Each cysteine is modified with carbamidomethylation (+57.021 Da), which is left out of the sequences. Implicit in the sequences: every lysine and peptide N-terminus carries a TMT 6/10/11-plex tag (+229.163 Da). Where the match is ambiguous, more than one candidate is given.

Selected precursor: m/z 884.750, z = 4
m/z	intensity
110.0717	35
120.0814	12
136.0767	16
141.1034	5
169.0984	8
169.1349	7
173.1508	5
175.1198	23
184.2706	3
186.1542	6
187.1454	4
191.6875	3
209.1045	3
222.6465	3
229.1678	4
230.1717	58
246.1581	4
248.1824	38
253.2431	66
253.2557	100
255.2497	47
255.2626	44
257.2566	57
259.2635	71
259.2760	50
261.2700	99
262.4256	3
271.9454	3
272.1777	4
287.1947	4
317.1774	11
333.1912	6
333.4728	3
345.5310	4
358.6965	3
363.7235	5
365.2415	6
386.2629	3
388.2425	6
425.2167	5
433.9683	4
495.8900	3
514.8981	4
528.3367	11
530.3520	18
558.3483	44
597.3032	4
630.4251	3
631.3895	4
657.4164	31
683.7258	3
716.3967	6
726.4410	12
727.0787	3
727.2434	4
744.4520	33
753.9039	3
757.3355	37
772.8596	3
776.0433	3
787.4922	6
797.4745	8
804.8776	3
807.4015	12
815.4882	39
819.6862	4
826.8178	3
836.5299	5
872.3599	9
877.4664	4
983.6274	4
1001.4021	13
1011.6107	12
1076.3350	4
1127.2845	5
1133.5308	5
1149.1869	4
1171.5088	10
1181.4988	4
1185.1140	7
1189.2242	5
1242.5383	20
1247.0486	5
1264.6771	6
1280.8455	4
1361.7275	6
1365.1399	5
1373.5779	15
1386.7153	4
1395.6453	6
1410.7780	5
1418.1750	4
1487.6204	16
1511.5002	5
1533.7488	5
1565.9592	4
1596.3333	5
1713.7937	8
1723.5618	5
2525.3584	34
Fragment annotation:
175.1198	y1 +R
246.1581	y2 +A
333.1912	y3 +S
597.3032	y5 +YT
757.3355	y6 +C
872.3599	y7 +D
1001.4021	y8 +E
1171.5088	y10 +GI
1242.5383	y11 +A
1373.5779	y12 +M
1487.6204	y13 +N
1713.7937	y15 +LL
2525.3584	y18 +PKK
287.1947	b1 +G
388.2425	b2 +T
558.3483	b4 +GI
657.4164	b5 +V
744.4520	b6 +S
815.4882	b7 +A
1011.6107	b9 +PV
726.4410	b6-H2O
797.4745	b7-H2O
530.3520	a4
787.4922	a7
136.0767	immonium Y
230.1717	whole tag
Likeliest peptide: GTGIVSAPVPKKLLNMAGIEDCYTSAR, 0.99
Mods: only the fixed ones
Chemical formula: C147[13C]12H266N37[15N]3O45S2
Calculated monoisotopic mass: 3534.9511 Da
Intensity explained: 35%
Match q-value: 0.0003
Source protein: Small ribosomal subunit protein uS5 (MGAL_10B072750, A0A8B6HN22)
Protein positions: 245-271

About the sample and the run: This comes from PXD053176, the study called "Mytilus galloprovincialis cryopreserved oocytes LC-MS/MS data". The origin of the sample is Mytilus galloprovincialis. Experimental condition: material: oocytes; multiplexed conditions: seawater control, DMSO 1.5 M, ethylene glycol 1.5 M, each cryoprotectant with flash freezing or monitored slow freezing; fraction: 8. Proteolysis: trypsin. Source instrument: LTQ Orbitrap Elite.